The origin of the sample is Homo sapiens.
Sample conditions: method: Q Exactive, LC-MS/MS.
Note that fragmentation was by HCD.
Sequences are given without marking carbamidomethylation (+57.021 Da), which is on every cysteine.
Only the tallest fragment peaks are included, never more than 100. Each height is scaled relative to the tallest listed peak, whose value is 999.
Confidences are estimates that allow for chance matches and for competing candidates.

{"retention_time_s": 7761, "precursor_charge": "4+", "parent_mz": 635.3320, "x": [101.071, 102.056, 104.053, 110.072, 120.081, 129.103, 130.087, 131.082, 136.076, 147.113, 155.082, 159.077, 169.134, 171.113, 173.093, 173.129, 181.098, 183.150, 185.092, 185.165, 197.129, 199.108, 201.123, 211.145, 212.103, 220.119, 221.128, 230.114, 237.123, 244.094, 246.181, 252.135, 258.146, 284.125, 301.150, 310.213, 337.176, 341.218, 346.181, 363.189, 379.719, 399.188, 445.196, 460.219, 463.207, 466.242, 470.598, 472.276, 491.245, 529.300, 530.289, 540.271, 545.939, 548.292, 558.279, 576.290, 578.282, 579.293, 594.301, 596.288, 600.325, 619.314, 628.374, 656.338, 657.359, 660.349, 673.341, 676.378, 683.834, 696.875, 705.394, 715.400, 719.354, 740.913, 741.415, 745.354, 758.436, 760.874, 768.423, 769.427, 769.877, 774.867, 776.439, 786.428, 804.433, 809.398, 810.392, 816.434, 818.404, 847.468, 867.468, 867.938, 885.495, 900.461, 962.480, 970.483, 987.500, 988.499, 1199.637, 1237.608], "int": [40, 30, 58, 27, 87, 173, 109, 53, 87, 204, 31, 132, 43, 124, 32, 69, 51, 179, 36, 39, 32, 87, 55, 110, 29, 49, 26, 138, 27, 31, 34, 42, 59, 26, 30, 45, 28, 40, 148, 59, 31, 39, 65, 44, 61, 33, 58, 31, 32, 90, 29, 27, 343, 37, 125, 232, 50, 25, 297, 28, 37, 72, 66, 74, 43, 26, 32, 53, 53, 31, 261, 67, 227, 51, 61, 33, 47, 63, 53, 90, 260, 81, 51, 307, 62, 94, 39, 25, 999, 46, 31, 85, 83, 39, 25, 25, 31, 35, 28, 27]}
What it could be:
* KHGGTIPIVPTAEFQDRISGASEK (prob. 0.90)
PTMs: none
Chemical formula: C111H180N32O36
Calculated monoisotopic mass: 2537.3238 Da
Source protein: Glutamate dehydrogenase 1, mitochondrial (GLUD1, P00367)
Protein's organism: Homo sapiens
Measured neutral mass: 2537.299 Da
Fragment annotation: 101.071: imm Q, 102.056: imm E, 110.072: imm H, 120.081: imm F, 129.103: y1-H2O, 130.087: y1-NH3, 147.113: y1, 173.093: y3-H2O^2, 237.123: y5-H2O^2, 258.146: y2-H2O, 310.213: int(PIV), 337.176: y7-H2O^2, 363.189: y3, 399.188: int(PTAE), 491.245: y5, 545.939: y15^3, 578.282: y6, 619.314: y11^2, 683.834: y12^2, 719.354: y13^2, 760.874: y14-H2O^2, 769.877: y14^2, 809.398: y15-H2O^2, 818.404: y15^2, 847.468: y8, 867.938: y16^2